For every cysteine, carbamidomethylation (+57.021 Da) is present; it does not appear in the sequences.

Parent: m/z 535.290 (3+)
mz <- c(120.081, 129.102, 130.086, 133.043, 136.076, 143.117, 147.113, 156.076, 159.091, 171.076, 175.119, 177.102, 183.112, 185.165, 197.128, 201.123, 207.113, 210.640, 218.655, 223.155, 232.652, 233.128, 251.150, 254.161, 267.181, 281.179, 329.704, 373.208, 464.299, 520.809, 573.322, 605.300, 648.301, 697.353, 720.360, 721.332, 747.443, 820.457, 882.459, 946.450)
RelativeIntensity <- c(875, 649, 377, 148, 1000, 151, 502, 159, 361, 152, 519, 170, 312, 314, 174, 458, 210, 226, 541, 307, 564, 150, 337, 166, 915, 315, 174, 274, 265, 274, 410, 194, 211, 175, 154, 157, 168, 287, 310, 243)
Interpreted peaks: 147.113 = y1+, 573.322 = y5+, 720.360 = y6+, 946.450 = y8+, 697.353 = y12++, 464.299 = b4+, 232.652 = b4++, 281.179 = b5++, 329.704 = b6++, 129.102 = y1-H2O+, 130.086 = y1-NH3+, 882.459 = y8-CH4SO+, 175.119 = b3-H2O++
Interpretation: LPRPPPPEM(+15.99)PESLK - very high
Modified residues: oxidation on M9
Molecular formula: C72H118N18O21S
Calculated mass: 1602.8440 Da
Intensity explained: 35%
Protein match: Solute carrier family 25 member 3 (Slc25a3, Q8VEM8)
Residues: 337-350

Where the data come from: The sample originates from Mus musculus. Sample details: genotype: wild type. Protein cleavage by trypsin. Which instrument and fragmentation? Q Exactive Plus and HCD.